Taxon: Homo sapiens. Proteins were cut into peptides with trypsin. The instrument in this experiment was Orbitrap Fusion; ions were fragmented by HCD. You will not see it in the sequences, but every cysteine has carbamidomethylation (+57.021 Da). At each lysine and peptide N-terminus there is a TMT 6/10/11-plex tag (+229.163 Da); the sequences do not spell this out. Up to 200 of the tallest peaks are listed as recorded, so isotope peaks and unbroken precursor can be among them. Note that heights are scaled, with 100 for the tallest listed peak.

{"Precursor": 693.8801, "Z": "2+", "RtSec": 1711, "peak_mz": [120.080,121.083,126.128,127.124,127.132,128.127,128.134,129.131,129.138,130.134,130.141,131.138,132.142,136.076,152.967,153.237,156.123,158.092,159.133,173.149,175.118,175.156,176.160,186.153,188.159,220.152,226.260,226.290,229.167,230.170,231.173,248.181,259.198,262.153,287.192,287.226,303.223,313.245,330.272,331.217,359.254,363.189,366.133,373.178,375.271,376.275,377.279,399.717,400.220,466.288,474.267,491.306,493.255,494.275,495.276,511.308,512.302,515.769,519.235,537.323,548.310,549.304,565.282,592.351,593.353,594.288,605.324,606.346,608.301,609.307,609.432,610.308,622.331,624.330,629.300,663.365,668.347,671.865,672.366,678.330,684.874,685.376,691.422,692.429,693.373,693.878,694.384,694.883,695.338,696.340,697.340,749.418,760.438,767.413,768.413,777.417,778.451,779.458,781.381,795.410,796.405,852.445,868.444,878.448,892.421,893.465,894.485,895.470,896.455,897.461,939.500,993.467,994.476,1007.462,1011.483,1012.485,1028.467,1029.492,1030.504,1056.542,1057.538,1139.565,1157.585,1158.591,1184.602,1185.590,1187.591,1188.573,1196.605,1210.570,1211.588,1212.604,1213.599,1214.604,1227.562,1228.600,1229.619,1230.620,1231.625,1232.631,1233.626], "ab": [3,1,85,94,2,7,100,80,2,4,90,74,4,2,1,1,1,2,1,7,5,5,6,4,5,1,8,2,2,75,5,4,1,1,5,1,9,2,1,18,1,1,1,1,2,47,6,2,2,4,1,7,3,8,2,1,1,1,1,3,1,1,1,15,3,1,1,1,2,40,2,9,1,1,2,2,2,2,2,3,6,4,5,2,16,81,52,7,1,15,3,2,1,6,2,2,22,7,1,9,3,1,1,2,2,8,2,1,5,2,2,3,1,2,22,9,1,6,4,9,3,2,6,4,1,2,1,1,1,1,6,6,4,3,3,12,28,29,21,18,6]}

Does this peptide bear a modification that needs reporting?
No, nothing to report.

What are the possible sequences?
TYDSVTDK
Posterior probability: 0.99
Not ruled out: none in contention

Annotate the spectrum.
ion	m/z
y1 +K	376.275
y2 +D	491.306
y3 +T	592.351
y4 +V	691.422
y5 +S	778.451
y7 +YD	1056.542
b1 +T	331.217
b2 +Y	494.275
b3 +D	609.307
b4 +S	696.340
b5 +V	795.410
b6 +T	896.455
b7 +D	1011.483
y1-17	359.254
y5-18	760.438
b4-18	678.330
b6-18	878.448
b7-18	993.467
a1	303.223
a2	466.288
a4	668.347
a5	767.413
precursor-18^2+	684.874
precursor^2+	693.878
int YDS	366.133
immonium Y	136.076
whole tag	230.170
tag reporter	126.128
tag reporter	127.124
tag reporter	127.132
tag reporter	128.127
tag reporter	128.134
tag reporter	129.131
tag reporter	129.138
tag reporter	130.134
tag reporter	130.141
tag reporter	131.138
tag reporter isotope	132.142
whole tag isotope	231.173
y1 isotope	377.279
b2 isotope	495.276
y3 isotope	593.353
b3 isotope	610.308
precursor-18^2+ isotope	685.376
y4 isotope	692.429
precursor^2+ isotope	694.384
precursor^2+ 2nd isotope	694.883
b4 isotope	697.340
a5 isotope	768.413
y5 isotope	779.458
b6 isotope	897.461
b7-18 isotope	994.476
b7 isotope	1012.485
y7 isotope	1057.538